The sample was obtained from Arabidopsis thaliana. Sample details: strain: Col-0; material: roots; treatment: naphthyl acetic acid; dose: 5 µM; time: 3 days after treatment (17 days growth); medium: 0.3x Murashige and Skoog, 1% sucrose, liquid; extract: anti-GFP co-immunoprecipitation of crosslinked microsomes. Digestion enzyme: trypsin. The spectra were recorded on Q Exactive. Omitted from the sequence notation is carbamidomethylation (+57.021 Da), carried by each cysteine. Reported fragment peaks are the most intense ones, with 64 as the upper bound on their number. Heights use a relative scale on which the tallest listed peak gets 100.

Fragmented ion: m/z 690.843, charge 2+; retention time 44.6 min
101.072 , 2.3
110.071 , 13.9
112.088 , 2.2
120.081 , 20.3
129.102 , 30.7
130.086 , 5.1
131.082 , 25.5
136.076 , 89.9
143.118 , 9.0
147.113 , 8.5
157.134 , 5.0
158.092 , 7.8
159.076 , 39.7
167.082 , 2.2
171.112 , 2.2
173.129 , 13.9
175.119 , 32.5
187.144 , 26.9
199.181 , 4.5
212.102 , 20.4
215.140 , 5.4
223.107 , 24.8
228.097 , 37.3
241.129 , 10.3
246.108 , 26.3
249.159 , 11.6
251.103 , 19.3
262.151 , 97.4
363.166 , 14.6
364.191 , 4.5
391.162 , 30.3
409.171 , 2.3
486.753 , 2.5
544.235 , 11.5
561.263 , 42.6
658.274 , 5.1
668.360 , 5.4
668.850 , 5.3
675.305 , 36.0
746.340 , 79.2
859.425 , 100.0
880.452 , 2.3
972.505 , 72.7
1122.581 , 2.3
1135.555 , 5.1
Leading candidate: SASYILANPSDSR, 0.99
Molecular formula: C58H93N17O22
Calculated mass: 1379.6681 Da
Bond coverage: 9 of 12
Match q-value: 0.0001
Observed mass: 1379.671 Da
Peak assignments:
101.072 , 2.3 (none)
110.071 , 13.9 (none)
112.088 , 2.2 (imm(R-NH3))
120.081 , 20.3 (none)
129.102 , 30.7 (none)
130.086 , 5.1 (none)
131.082 , 25.5 (a2)
136.076 , 89.9 (imm(Y))
143.118 , 9.0 (none)
147.113 , 8.5 (none)
157.134 , 5.0 (none)
158.092 , 7.8 (y1-NH3)
159.076 , 39.7 (b2)
167.082 , 2.2 (none)
171.112 , 2.2 (none)
173.129 , 13.9 (none)
175.119 , 32.5 (y1)
187.144 , 26.9 (none)
199.181 , 4.5 (none)
212.102 , 20.4 (NP internal)
215.140 , 5.4 (none)
223.107 , 24.8 (SY-CO internal)
228.097 , 37.3 (b3-H2O)
241.129 , 10.3 (none)
246.108 , 26.3 (b3)
249.159 , 11.6 (none)
251.103 , 19.3 (SY internal)
262.151 , 97.4 (y2)
363.166 , 14.6 (none)
364.191 , 4.5 (none)
391.162 , 30.3 (b4-H2O)
409.171 , 2.3 (b4)
486.753 , 2.5 (y9^2)
544.235 , 11.5 (y5-NH3)
561.263 , 42.6 (y5)
658.274 , 5.1 (y6-NH3)
668.360 , 5.4 (none)
668.850 , 5.3 (none)
675.305 , 36.0 (y6)
746.340 , 79.2 (y7)
859.425 , 100.0 (y8)
880.452 , 2.3 (none)
972.505 , 72.7 (y9)
1122.581 , 2.3 (none)
1135.555 , 5.1 (none)